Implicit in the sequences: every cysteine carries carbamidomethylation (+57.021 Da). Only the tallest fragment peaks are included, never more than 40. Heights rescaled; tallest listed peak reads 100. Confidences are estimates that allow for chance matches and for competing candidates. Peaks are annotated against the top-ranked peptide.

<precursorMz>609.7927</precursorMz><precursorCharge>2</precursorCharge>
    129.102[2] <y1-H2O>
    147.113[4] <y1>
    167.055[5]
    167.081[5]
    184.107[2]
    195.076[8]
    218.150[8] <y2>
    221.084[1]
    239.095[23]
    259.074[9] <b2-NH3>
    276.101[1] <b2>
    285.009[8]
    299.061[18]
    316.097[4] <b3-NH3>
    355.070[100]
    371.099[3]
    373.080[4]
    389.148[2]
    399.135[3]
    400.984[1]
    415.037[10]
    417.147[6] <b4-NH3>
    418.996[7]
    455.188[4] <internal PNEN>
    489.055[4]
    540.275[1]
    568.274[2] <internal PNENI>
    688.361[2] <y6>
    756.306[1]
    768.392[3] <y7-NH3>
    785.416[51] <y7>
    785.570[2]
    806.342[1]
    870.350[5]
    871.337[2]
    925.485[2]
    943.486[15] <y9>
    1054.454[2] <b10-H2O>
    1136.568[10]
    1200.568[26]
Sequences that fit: {"QM[Oxidation]GTPNENIAK": "confident"}
Error: -0.2 ppm | Precursor neutral mass: 1217.571 Da | Residues the ladder does not order: Q1-M2, G3-T4, N6-I9

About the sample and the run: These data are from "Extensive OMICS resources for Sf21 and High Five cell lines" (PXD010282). The study's record names Spodoptera frugiperda and Trichoplusia ni. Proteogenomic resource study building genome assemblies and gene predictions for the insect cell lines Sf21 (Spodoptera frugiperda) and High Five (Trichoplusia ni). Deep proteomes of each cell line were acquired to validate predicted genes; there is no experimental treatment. Recorded for this sample: strain: High Five; material: cells; extract: tryptic peptides, high pH reversed-phase prefractionated; method: MaxQuant Andromeda peak list, HCD FTMS. The digest was prepared with trypsin. Processing: isotope clusters collapsed and converted to charge 1; other peaks left as measured.